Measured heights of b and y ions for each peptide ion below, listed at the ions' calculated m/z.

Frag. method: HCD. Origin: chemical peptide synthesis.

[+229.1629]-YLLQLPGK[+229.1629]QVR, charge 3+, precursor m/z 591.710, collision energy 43
(175.119, 0.56)[y(1)]  (274.187, 0.07)[y(2)]  (393.234, 0.77)[b(1)]  (402.246, 0.06)[y(3)]  (457.293, 0.37)[y(6)^2+]
(506.318, 1.00)[b(2)]  (513.835, 0.09)[y(7)^2+]  (577.864, 0.09)[y(8)^2+]  (619.402, 0.78)[b(3)]  (634.406, 0.14)[y(9)^2+]
(686.442, 0.04)[b(8)^2+]  (690.948, 0.12)[y(10)^2+]  (747.460, 0.60)[b(4)]  (750.471, 0.04)[b(9)^2+]  (800.005, 0.06)[b(10)^2+]
(816.525, 0.06)[y(5)]  (860.544, 0.15)[b(5)]  (913.578, 0.52)[y(6)]  (1026.662, 0.11)[y(7)]  (1154.721, 0.11)[y(8)]
(1267.805, 0.06)[y(9)]  (1380.889, 0.02)[y(10)]

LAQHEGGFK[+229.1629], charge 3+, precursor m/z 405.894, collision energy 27
(185.128, 0.14)[b(2)]  (262.176, 0.06)[y(2)^2+]  (376.276, 0.70)[y(1)]  (450.246, 0.03)[b(4)]  (452.248, 0.74)[y(6)^2+]
(516.277, 0.10)[y(7)^2+]  (523.344, 0.14)[y(2)]  (551.796, 1.00)[y(8)^2+]  (580.366, 0.11)[y(3)]  (637.387, 0.43)[y(4)]
(693.331, 0.10)[b(7)]  (766.430, 0.31)[y(5)]  (903.489, 0.05)[y(6)]

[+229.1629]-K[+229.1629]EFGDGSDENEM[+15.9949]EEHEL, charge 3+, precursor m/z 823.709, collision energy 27
(358.739, 0.10)[b(2)^2+]  (398.203, 0.62)[y(3)]  (432.273, 0.10)[b(3)^2+]  (518.297, 1.00)[b(5)^2+]  (527.246, 0.14)[y(4)]
(590.324, 0.10)[b(7)^2+]  (647.838, 0.52)[b(8)^2+]  (656.289, 0.05)[y(5)]  (712.359, 0.19)[b(9)^2+]  (769.380, 0.19)[b(10)^2+]
(833.902, 0.48)[b(11)^2+]  (907.419, 0.19)[b(12)^2+]  (971.941, 0.29)[b(13)^2+]  (1036.462, 0.62)[b(14)^2+]  (1175.452, 0.10)[y(9)]
(1434.533, 0.10)[y(12)]

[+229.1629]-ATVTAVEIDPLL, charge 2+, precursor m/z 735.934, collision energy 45
(132.102, 0.02)[y(1)]  (245.186, 0.17)[y(2)]  (301.207, 0.31)[b(1)]  (342.239, 0.12)[y(3)]  (402.255, 0.48)[b(2)]
(501.323, 0.39)[b(3)]  (602.371, 0.73)[b(4)]  (673.408, 1.00)[b(5)]  (772.477, 0.35)[b(6)]  (901.519, 0.26)[b(7)]
(1129.630, 0.06)[b(9)]

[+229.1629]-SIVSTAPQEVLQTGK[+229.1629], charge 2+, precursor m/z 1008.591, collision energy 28
(317.202, 0.28)[b(1)]  (376.276, 0.18)[y(1)]  (430.286, 0.68)[b(2)]  (433.297, 0.42)[y(2)]  (529.355, 0.88)[b(3)]
(534.345, 0.49)[y(3)]  (614.859, 0.08)[y(9)^2+]  (616.387, 0.38)[b(4)]  (650.377, 0.02)[y(10)^2+]  (662.403, 0.32)[y(4)]
(717.434, 0.46)[b(5)]  (775.488, 0.26)[y(5)]  (788.472, 1.00)[b(6)]  (874.556, 0.13)[y(6)]  (885.524, 0.01)[b(7)]
(1003.599, 0.06)[y(7)]  (1013.583, 0.04)[b(8)]  (1131.657, 0.01)[y(8)]  (1142.625, 0.06)[b(9)]  (1228.710, 0.44)[y(9)]
(1241.694, 0.05)[b(10)]  (1299.747, 0.09)[y(10)]  (1354.778, 0.03)[b(11)]  (1400.795, 0.03)[y(11)]  (1487.827, 0.03)[y(12)]

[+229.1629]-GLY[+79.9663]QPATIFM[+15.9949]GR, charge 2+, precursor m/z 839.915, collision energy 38
(175.119, 0.37)[y(1)]  (232.140, 0.27)[y(2)]  (287.192, 0.56)[b(1)]  (400.276, 0.39)[b(2)]  (526.244, 0.06)[y(4)]
(639.328, 0.03)[y(5)]  (643.305, 0.38)[b(3)]  (771.364, 1.00)[b(4)]  (908.466, 0.14)[y(8)]  (939.454, 0.23)[b(6)]
(1040.502, 0.10)[b(7)]  (1153.586, 0.11)[b(8)]  (1300.654, 0.07)[b(9)]

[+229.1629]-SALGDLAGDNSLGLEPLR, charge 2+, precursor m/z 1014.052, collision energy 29
(175.119, 0.15)[y(1)]  (288.203, 0.01)[y(2)]  (317.202, 0.21)[b(1)]  (385.256, 0.48)[y(3)]  (388.239, 0.33)[b(2)]
(501.323, 0.35)[b(3)]  (514.298, 0.06)[y(4)]  (558.345, 0.10)[b(4)]  (627.382, 0.03)[y(5)]  (673.372, 1.00)[b(5)]
(684.404, 0.12)[y(6)]  (786.456, 0.25)[b(6)]  (797.488, 0.06)[y(7)]  (857.493, 0.27)[b(7)]  (884.520, 0.06)[y(8)]
(914.514, 0.06)[b(8)]  (998.563, 0.75)[y(9)]  (1029.541, 0.52)[b(9)]  (1113.590, 0.06)[y(10)]  (1143.584, 0.06)[b(10)]
(1170.611, 0.28)[y(11)]  (1230.616, 0.08)[b(11)]  (1241.648, 0.26)[y(12)]  (1343.700, 0.08)[b(12)]  (1354.733, 0.68)[y(13)]
(1400.722, 0.06)[b(13)]  (1469.759, 0.08)[y(14)]  (1513.806, 0.08)[b(14)]  (1526.781, 0.31)[y(15)]  (1639.865, 0.15)[y(16)]
(1642.849, 0.22)[b(15)]  (1710.902, 0.12)[y(17)]  (1852.985, 0.05)[b(17)]